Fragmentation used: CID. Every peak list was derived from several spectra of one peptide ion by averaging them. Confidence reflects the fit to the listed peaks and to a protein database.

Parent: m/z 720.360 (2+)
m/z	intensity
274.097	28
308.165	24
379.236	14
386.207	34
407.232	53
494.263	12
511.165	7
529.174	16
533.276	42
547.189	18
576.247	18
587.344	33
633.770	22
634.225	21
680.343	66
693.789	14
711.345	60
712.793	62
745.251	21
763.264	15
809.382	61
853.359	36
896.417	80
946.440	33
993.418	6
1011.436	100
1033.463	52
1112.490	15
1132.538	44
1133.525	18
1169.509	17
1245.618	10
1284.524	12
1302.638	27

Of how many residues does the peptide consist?
A total of 13 residues.

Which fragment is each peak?
b3: 308.17
a4: 379.24
b4: 407.23
b5: 494.26
y5: 587.34
precursor-H2O^2+: 711.35
b8: 853.36
y8: 946.44
y9: 1033.46
y10: 1132.54
y10 13C: 1133.53
y11: 1245.62
y12: 1302.64

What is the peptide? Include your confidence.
{"HGLVSDEDIEGLR": 0.99}

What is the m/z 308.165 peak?
You are looking at b3 at m/z 308.165, which corresponds to the first 3 residues (HGL), charge 1+.

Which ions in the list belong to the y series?
y5, y8, y9, y10, y11 and y12.